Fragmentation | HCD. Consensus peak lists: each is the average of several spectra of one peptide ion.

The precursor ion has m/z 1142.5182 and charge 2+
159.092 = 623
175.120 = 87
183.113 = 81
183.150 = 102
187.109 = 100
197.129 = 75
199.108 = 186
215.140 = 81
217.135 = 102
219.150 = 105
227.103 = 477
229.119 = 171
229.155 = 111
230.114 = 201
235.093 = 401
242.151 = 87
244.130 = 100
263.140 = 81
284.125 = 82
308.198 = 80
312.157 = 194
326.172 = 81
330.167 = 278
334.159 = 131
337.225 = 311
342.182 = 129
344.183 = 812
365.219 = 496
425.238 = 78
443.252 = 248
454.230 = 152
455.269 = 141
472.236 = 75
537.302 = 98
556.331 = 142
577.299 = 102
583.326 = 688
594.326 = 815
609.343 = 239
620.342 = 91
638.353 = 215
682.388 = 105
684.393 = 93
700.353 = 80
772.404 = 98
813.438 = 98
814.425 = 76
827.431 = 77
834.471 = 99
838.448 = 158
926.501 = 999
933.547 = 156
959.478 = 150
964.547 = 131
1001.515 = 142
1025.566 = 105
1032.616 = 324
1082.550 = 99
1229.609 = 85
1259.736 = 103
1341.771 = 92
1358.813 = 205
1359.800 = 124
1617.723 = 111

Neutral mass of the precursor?
2283.022 Da = 2 × (m/z − 1.00728).

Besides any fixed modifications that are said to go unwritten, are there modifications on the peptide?
No.

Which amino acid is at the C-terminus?
Glutamate, i.e. E.

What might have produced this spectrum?
ISEILQETWESADDWFVSE
Certainty: 99%

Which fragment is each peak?
235.09  y2
334.16  y3
330.17  b3
443.25  b4
556.33  b5
684.39  b6
813.44  b7
1229.61  b10
1617.72  b14
183.11  b2-H2O
312.16  b3-H2O
425.24  b4-H2O
1082.55  b9-H2O
472.24  int LQET
159.09  immonium W

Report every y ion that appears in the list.
y2 and y3.

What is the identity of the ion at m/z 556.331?
The ion observed at m/z 556.331 is b5. It represents the first 5 residues (ISEIL), charge 1+.

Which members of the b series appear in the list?
b3, b4, b5, b6, b7, b10 and b14.